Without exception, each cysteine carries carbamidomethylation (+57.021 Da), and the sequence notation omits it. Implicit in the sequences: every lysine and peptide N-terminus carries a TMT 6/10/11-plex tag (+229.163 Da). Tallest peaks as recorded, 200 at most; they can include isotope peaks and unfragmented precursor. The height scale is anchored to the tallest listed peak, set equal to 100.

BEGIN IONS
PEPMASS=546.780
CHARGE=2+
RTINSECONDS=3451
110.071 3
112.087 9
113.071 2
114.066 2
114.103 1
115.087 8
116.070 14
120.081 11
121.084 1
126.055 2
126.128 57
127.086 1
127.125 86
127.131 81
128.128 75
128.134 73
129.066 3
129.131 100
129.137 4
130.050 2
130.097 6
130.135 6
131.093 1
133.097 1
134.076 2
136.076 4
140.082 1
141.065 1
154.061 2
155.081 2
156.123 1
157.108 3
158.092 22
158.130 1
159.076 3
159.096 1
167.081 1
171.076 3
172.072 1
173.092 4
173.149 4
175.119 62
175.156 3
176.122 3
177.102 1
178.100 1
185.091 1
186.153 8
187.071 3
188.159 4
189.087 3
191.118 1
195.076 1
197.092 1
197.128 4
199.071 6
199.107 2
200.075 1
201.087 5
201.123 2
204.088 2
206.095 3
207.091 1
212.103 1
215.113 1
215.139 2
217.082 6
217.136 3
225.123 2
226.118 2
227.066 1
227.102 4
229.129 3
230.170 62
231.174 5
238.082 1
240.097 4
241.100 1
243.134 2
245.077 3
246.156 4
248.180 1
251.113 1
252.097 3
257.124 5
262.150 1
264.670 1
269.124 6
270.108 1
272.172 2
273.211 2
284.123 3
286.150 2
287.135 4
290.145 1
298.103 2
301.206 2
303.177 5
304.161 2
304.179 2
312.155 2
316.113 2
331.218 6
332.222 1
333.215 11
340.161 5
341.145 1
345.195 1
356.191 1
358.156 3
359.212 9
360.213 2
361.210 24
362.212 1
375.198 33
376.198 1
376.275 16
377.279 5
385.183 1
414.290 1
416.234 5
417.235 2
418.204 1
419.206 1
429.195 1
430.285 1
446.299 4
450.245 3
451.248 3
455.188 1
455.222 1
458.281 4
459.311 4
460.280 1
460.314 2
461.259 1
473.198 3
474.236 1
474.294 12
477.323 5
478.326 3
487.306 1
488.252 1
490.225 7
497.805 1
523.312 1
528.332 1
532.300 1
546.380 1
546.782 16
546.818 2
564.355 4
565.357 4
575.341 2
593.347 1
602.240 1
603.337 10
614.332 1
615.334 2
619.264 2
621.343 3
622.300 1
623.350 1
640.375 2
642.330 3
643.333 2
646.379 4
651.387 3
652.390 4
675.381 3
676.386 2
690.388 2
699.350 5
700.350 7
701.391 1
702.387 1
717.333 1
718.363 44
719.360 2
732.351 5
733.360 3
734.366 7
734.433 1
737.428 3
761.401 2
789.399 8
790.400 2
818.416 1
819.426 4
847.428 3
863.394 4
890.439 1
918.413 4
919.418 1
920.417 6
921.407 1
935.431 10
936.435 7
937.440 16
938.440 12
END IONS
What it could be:
1) MIEDAER [99%]
Mods: only the fixed ones
Bond coverage: 6 of 6
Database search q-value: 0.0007
From protein: Cystathionine beta-synthase (CBS, P35520)
Residues: 126-132
Ions assigned:
- 175.119: y1
- 304.161: y2
- 375.198: y3
- 490.225: y4
- 619.264: y5
- 732.351: y6
- 361.210: b1
- 474.294: b2
- 603.337: b3
- 718.363: b4
- 789.399: b5
- 157.108: y1-H2O
- 158.092: y1-NH3
- 286.150: y2-H2O
- 287.135: y2-NH3
- 473.198: y4-NH3
- 602.240: y5-NH3
- 700.350: b4-H2O
- 333.215: a1
- 446.299: a2
- 575.341: a3
- 761.401: a5
- 546.782: prec 2+
- 298.103: EDA-H2O internal
- 316.113: EDA internal
- 429.195: IEDA internal
- 112.087: imm R-NH3
- 230.170: intact tag
- 126.128: reporter
- 127.125: reporter
- 127.131: reporter
- 128.128: reporter
- 128.134: reporter
- 129.131: reporter
- 129.137: reporter
- 130.135: reporter
- 159.096: y1-NH3 isotope
- 176.122: y1 isotope
- 231.174: intact tag isotope
- 362.212: b1 isotope
- 376.198: y3 isotope
- 719.360: b4 isotope
- 733.360: y6 isotope
- 790.400: b5 isotope

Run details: The specimen is from Homo sapiens. Experimental condition: strain: KKU-055; material: biliary tract cancer cells; extract: whole proteome. Protein cleavage by trypsin. The experiment used Q Exactive as its mass spectrometer.